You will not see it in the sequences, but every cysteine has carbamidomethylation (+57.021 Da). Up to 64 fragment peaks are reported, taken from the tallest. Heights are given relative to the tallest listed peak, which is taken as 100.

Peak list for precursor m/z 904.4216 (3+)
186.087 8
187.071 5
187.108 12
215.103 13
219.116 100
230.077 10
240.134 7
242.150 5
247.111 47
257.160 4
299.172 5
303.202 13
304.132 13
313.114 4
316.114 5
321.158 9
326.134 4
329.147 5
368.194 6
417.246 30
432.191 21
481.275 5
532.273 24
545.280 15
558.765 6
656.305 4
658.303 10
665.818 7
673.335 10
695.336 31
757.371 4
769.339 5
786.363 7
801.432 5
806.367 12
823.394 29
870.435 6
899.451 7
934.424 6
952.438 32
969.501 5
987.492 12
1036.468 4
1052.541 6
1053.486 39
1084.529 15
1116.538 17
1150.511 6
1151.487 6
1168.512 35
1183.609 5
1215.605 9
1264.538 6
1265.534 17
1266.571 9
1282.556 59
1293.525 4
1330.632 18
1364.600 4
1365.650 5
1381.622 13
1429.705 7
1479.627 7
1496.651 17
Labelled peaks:
  219.12 a2
  1282.56 y11
  247.11 b2
  1053.49 y9
  1168.51 y10
  952.44 y8
  695.34 y6
  417.25 y4
  823.39 y7
  532.27 y5
  432.19 b4
  1330.63 b12
  1265.53 y11-17
  1496.65 y13
  1116.54 b10
  545.28 b5
  1381.62 y12
  303.20 y3
  215.10 int(VD)
  304.13 b3
  187.11 int(VD-28)
  806.37 y7-17
  987.49 b9
  673.34 b6
  230.08 int(ND)
  1215.61 b11
  186.09 int(GQ)
  1479.63 y13-17
  665.82 b12^2
  240.13 b3-64
  1429.71 b13
  1150.51 y10-18
  934.42 y8-18
  1264.54 y11-18
  1151.49 y10-17
  1052.54 b10-64
  368.19 b4-64
  801.43 b7
  242.15 int(QL)
  329.15 int(DVN)
  316.11 int(GEE)
  299.17 int(GQL)
  481.28 b5-64
  187.07 int(GE)
  257.16 int(QK)
  1036.47 y9-17
  656.31 b6-17
  1364.60 y12-17
Match: M[+15.9949]VGQLQKGEEVDVNDTEQYDNGVK
Match confidence: 0.99
PTMs: oxidation on M1 | Calculated mass: 2710.2392 Da | Error: +1.4 ppm | Backbone bonds with an ion: 19 of 23 | Protein: Sugar ABC transporter substrate-binding protein (xylF, A0A4Y4BA09) | Location: 313-336

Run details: Material from Microbacterium sp. was analysed. Sample details: strain: HG3. Cleaved with trypsin. These spectra were measured on Q Exactive HF.